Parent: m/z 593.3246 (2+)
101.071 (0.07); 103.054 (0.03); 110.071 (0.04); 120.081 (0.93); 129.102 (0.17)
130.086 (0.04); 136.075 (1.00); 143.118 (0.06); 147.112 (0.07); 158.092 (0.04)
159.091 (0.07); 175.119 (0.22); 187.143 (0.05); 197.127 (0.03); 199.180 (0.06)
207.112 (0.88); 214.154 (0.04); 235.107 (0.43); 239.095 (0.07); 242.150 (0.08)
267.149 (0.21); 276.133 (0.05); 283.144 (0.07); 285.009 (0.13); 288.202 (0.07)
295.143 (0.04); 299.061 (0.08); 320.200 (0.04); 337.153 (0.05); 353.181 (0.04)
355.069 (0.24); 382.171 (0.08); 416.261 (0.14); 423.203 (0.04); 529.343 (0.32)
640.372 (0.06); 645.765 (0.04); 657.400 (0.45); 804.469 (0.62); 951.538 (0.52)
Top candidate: AYFFQLQIR [99%]
Mods: none | Monoisotopic mass: 1184.6342 Da | Precursor mass error: +0.4 ppm | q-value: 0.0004 | Protein match: DNA-directed RNA polymerase subunit (DASC09_002190, A0AAV5QEX1) | Residues: 82-90
Annotation: 101.071 (imm(Q)); 120.081 (imm(F)); 136.075 (imm(Y)); 158.092 (y1-NH3); 175.119 (y1); 207.112 (a2); 214.154 (internal QL-CO); 235.107 (b2); 242.150 (internal QL); 267.149 (internal FF-CO); 276.133 (internal FQ); 288.202 (y2); 295.143 (internal FF); 382.171 (b3); 416.261 (y3); 423.203 (internal FFQ); 529.343 (y4); 640.372 (y5-NH3); 657.400 (y5); 804.469 (y6); 951.538 (y7)

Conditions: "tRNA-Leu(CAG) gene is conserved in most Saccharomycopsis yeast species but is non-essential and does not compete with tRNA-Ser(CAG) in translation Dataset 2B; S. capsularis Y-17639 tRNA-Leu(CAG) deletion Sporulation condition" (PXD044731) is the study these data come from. Species sampled: Saccharomycopsis capsularis. Experimental condition: strain: NRRL Y-17639; genotype: tRNA-Leu(CAG) deletion; material: cells; treatment: sporulation condition; medium: YM agar; time: 24 days at 25 °C. Protease: trypsin. MS/MS acquired on Q Exactive. Fragments with a clear isotope pattern were recalculated as singly charged ions.